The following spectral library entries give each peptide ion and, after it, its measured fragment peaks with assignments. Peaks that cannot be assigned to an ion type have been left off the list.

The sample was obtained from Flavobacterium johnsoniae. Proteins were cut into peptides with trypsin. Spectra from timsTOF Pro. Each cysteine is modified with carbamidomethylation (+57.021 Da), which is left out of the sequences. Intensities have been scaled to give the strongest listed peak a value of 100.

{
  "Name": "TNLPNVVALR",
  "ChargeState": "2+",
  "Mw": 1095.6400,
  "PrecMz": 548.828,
  "msms": [[216.0974,5,"b2"],[311.1743,3,"b3-H2O"],[329.1801,3,"b3"],[359.2358,3,"y3"],[458.3064,10,"y4"],[557.3806,2,"y5"],[671.4189,15,"y6"],[768.4712,100,"y7"],[881.5585,20,"y8"]]
}
Reliability: 99%

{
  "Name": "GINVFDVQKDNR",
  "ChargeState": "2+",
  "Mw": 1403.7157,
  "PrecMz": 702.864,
  "msms": [[272.1328,3,"y2-NH3"],[285.1536,15,"b3"],[289.1595,25,"y2"],[356.2280,4,"a4"],[384.2211,5,"b4"],[404.1861,3,"y3"],[437.7211,3,"y7(2+)"],[502.2573,3,"y8-H2O(2+)"],[511.2531,4,"y8(2+)"],[514.2651,2,"b5-NH3"],[515.2639,2,"y4-NH3"],[532.2862,7,"y4"],[617.8132,13,"y10(2+)"],[618.3193,14,"a6"],[642.3361,5,"y5-H2O"],[646.3184,4,"b6"],[660.3459,11,"y5"],[727.3710,3,"b7-H2O"],[745.3968,2,"b7"],[759.4155,16,"y6"],[874.4348,31,"y7"],[1021.5105,30,"y8"],[1116.5574,6,"b10"],[1217.5845,2,"y10-NH3"],[1404.7274,100,"precursor"]]
}
Reliability: 99%